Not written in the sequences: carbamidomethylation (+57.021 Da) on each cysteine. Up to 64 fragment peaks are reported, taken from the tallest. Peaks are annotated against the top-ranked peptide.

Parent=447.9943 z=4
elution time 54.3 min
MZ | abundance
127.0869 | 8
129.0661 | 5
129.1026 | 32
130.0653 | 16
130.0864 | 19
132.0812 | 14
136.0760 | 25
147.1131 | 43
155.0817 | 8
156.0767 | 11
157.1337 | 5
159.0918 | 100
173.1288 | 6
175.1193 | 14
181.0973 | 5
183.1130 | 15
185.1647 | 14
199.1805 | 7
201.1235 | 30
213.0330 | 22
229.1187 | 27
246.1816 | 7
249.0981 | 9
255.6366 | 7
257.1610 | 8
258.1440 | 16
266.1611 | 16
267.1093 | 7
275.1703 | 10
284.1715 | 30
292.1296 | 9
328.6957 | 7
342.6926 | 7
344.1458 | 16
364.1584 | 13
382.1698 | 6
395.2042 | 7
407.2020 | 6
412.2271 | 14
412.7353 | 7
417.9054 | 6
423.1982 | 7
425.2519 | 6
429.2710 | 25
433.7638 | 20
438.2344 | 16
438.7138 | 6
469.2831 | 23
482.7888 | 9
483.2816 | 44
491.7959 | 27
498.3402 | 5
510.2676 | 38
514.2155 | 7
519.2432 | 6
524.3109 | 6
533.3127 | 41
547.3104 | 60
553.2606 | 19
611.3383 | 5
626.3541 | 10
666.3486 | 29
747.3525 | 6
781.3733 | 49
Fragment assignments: imm W = 159.0918, b9²⁺ = 547.3104, b8²⁺ = 483.2816, y1 = 147.1131, y4 = 510.2676, y1-H2O = 129.1026, y2 = 284.1715, y1-NH3 = 130.0864, y2-H2O = 266.1611, b5²⁺ = 342.6926, y3-H2O = 395.2042, y4²⁺ = 255.6366
Assignment: EIRREPLAQWPEHK, probability 0.90
Mods: none; Chemical formula: C80H125N25O22; Error: +2.8 ppm; Share of listed intensity explained: 37%; Cleavages seen: 6 of 13; Protein's organism: Caenorhabditis elegans; Neutral mass: 1787.948 Da; Order not shown by the fragments: E1-E5, P6-A8, P11-E12

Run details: Species listed for the study: Caenorhabditis elegans and Homo sapiens. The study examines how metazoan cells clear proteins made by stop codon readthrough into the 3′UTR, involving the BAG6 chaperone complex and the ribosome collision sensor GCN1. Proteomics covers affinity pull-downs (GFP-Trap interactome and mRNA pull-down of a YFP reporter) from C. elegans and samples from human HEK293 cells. Enzymatic digestion was performed using trypsin. Instrument: Q Exactive HF (fragmentation by HCD).